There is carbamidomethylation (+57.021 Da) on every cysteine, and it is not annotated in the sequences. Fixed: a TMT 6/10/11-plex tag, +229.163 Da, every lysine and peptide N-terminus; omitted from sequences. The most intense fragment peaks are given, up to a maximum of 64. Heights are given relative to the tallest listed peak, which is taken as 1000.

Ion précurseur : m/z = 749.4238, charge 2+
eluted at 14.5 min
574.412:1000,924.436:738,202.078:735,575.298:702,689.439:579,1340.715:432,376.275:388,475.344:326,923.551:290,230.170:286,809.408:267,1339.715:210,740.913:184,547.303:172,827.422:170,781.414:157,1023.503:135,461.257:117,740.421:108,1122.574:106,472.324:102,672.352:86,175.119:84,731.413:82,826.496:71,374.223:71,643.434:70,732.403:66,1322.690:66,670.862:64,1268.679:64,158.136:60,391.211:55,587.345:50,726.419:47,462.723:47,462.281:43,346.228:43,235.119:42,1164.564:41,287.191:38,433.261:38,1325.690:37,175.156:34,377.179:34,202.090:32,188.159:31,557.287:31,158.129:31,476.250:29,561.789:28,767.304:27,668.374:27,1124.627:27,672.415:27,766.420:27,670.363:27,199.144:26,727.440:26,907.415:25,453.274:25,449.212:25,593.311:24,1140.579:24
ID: GSSNPHN(deam)VVK, very strong
Monoisotopic mass: 1496.8353 Da
Mass error: -1.5 ppm
Matched intensity: 69%
Bonds covered: 9 of 9
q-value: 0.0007
Measured neutral mass: 1496.833 Da
Order taken from the database: none
Peak labels: 376.28 = y(1)+ | 475.34 = y(2)+ | 574.41 = y(3)+ | 689.44 = y(4)+ | 826.50 = y(5)+ | 923.55 = y(6)+ | 462.28 = y(6)++ | 1124.63 = y(8)+ | 287.19 = b(1)+ | 374.22 = b(2)+ | 461.26 = b(3)+ | 575.30 = b(4)+ | 672.35 = b(5)+ | 809.41 = b(6)+ | 924.44 = b(7)+ | 462.72 = b(7)++ | 1023.50 = b(8)+ | 1122.57 = b(9)+ | 561.79 = b(9)++ | 672.42 = y(4)-NH3+ | 557.29 = b(4)-H2O+ | 907.42 = b(7)-NH3+ | 346.23 = a(2)+ | 433.26 = a(3)+ | 547.30 = a(4)+ | 781.41 = a(6)+ | 740.42 = precursor-H2O++ | 740.91 = precursor-NH3++ | 199.14 = int(VV) | 235.12 = int(PH) | 449.21 = int(PHN(deam)V) | 230.17 = whole tag

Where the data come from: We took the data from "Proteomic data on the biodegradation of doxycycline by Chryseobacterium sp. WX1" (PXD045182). Organism(s): Chryseobacterium sp. P567. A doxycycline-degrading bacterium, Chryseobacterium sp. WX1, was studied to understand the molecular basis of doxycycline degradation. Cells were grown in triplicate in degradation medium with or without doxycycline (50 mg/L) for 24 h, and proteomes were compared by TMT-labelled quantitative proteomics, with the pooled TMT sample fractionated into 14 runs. Sample details: strain: WX1; material: cells; time: 24 h; medium: doxycycline degradation medium. The protease here was trypsin. Tandem mass spectra were obtained on Orbitrap Exploris 480 by means of HCD fragmentation.